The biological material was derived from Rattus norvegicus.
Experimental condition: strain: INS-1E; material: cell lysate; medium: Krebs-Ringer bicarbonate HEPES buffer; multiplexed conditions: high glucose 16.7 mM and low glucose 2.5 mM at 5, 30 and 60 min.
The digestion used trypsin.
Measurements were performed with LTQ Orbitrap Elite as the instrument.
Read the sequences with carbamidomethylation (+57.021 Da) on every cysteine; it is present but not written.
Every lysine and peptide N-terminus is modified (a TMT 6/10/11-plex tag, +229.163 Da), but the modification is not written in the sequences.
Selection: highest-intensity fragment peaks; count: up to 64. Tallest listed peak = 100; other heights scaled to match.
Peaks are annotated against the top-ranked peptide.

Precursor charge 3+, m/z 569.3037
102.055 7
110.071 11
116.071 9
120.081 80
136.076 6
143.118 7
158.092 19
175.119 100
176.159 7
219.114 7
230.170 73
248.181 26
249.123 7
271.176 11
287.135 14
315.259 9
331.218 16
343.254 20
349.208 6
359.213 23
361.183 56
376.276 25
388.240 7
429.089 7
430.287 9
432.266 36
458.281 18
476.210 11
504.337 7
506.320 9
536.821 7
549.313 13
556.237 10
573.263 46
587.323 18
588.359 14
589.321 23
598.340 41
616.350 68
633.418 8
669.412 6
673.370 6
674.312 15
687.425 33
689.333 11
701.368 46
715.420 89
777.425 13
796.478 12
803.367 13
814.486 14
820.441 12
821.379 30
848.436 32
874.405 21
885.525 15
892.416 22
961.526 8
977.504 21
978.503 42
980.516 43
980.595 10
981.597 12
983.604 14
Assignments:
102.06,E immonium
120.08,F immonium
158.09,y1-NH3
175.12,y1
219.11,int AF
230.17,intact tag
249.12,int FT
287.14,y5 2+
331.22,b1
361.18,y3
432.27,b2
476.21,y4
556.24,y5-NH3
573.26,y5
588.36,a4
598.34,b4-H2O
616.35,b4
674.31,y6
687.43,a5
715.42,b5
796.48,b6-H2O
803.37,y7-H2O
814.49,b6
821.38,y7
874.41,y8-H2O
885.53,b7
892.42,y8
Peptide call: TTPSVVAFTPDGER (very high)
Elemental formula: C72[13C]4H121N18[15N]O25 | Calculated monoisotopic mass: 1704.8886 Da | Precursor mass error: +0.4 ppm | Bond coverage: 11 of 13 | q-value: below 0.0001 | Source protein: Stress-70 protein, mitochondrial (Hspa9, P48721)